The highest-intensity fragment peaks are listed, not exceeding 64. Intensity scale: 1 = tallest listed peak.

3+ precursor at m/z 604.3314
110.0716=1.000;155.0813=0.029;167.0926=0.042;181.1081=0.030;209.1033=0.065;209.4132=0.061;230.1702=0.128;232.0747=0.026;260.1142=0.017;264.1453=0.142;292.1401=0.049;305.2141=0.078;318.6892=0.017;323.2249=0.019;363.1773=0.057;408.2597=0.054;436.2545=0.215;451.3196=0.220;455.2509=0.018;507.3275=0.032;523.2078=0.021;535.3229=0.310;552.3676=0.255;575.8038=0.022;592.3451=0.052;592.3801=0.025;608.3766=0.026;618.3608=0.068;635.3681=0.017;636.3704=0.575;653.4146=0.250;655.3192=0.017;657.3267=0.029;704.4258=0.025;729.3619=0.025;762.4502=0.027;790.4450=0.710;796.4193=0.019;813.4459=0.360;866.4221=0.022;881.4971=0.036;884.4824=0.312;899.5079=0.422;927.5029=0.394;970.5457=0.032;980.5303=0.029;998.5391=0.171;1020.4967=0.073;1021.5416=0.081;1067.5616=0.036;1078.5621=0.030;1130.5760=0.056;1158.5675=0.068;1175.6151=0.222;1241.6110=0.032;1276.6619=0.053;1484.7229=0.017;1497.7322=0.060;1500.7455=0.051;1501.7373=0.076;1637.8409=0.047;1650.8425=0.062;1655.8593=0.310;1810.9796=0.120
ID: (tmtpro)-MVTPGHAC(cam)TTK(tmtpro) - firm, 99%
Modifications: a TMTpro tag on the N-terminus, carbamidomethylation on C8 and a TMTpro tag on K11
Elemental formula: C65[13C]14H133N17[15N]4O22S2
Precursor mass error: -0.2 ppm
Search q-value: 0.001
Protein match: Fructose-bisphosphate aldolase (ALDOA, A0A9F2MXU9)
Location: 233-243
Organism: Python bivittatus
Cleavage: one end was not made by the enzyme
Explained peaks: y1 (451.32); y2 (552.37); y3 (653.41); y4 (813.45); y5 (884.48); y6 (1021.54); y7 (1078.56); y8 (1175.62); y9 (1276.66); b1 (436.25); b2 (535.32); b3 (636.37); b5 (790.45); b6 (927.50); b7 (998.54); b8 (1158.57); y4-17 (796.42); b3-18 (618.36); b6-18^2+ (455.25); b7-18 (980.53); b9-18 (1241.61); a1 (408.26); a2 (507.33); a3 (608.38); a5 (762.45); a6 (899.51); a7 (970.55); a8 (1130.58); precursor (1810.98); internal-PG (155.08); internal-HA-28 (181.11); internal-HA (209.10); internal-AC(cam) (232.07); internal-PGH (292.14); internal-PGHA (363.18); internal-PGHAC(cam) (523.21); H immonium (110.07); intact tag (305.21)

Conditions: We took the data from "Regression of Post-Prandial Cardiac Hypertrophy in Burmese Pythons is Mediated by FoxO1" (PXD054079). Material from Python bivittatus was analysed. Conditions of this sample: material: heart ventricle tissue; mixed: pooled feeding timepoints (TMT multiplex). Enzymatic digestion was performed using trypsin. Data were collected on Q Exactive HF-X. Peaks come from MaxQuant's processed lists, in which most multiply charged fragments are given as 1+.